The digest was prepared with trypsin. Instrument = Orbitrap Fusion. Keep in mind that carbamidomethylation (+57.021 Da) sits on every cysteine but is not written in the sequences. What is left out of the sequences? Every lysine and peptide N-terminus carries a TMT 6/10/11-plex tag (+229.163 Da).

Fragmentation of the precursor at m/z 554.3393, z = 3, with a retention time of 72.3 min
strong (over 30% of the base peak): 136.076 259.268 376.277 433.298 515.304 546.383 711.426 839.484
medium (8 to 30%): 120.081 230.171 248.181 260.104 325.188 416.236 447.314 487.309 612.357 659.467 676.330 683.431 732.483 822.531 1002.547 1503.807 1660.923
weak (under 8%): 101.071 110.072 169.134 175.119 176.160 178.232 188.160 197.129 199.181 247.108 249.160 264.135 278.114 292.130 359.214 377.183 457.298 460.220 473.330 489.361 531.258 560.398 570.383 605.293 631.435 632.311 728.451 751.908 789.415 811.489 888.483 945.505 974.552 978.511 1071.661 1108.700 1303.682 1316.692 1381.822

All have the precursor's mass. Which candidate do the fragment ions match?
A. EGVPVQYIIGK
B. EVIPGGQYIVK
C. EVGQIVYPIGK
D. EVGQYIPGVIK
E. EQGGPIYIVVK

(A)

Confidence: almost certain, 99%
Interpreted peaks: 101.071 [Q immonium] | 136.076 [Y immonium] | 169.134 [int VP-CO] | 197.129 [int VP] | 230.171 [tag ion] | 264.135 [int QY-CO] | 292.130 [int QY] | 325.188 [int PVQ] | 359.214 [b1] | 376.277 [y1] | 416.236 [b2] | 433.298 [y2] | 487.309 [a3] | 515.304 [b3] | 546.383 [y3] | 612.357 [b4] | 659.467 [y4] | 683.431 [a5] | 711.426 [b5] | 811.489 [a6] | 822.531 [y5] | 839.484 [b6] | 974.552 [a7] | 1002.547 [b7]